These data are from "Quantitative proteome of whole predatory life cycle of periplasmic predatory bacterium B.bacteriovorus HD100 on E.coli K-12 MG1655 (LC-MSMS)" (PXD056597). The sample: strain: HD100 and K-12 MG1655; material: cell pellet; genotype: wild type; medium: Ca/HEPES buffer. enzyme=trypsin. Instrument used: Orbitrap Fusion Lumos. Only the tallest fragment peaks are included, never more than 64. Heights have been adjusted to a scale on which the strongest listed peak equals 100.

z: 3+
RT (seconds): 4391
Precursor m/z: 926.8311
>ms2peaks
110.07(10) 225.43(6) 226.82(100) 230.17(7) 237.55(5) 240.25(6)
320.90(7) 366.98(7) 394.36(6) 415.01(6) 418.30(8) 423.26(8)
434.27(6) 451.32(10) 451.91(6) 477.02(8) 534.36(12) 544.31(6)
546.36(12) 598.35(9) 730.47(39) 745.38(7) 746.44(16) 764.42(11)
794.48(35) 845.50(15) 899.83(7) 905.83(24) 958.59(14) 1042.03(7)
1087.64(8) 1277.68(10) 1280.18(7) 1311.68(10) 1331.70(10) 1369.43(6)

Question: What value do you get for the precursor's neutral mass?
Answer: 2777.471 Da. Working: subtract the proton mass 1.00728 from the m/z, then multiply by 3.

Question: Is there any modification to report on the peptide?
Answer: Yes. To be listed: a TMTpro tag on the N-terminus, oxidation on M18 and a TMTpro tag on K19.

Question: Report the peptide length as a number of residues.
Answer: Peptide length = 19 residues.

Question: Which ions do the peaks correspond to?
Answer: 451.32 is y1 +K[TMTpro]; 598.35 is y2 +M[Oxidation]; 794.48 is y4 +PV; 418.30 is b1 +[TMTpro]-L; 546.36 is b2 +Q; 746.44 is b4 +AE; 845.50 is b5 +V; 958.59 is b6 +L; 1087.64 is b7 +E; 1331.70 is b9 +ED; 534.36 is y2-CH4SO; 730.47 is y4-CH4SO; 110.07 is immonium H

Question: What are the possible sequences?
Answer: [TMTpro]-LQAEVLEEDLNTTSHPVM[Oxidation]K[TMTpro] 0.99

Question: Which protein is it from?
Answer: histidine kinase (Bd3450, Q6MHT8), residues 106 to 124.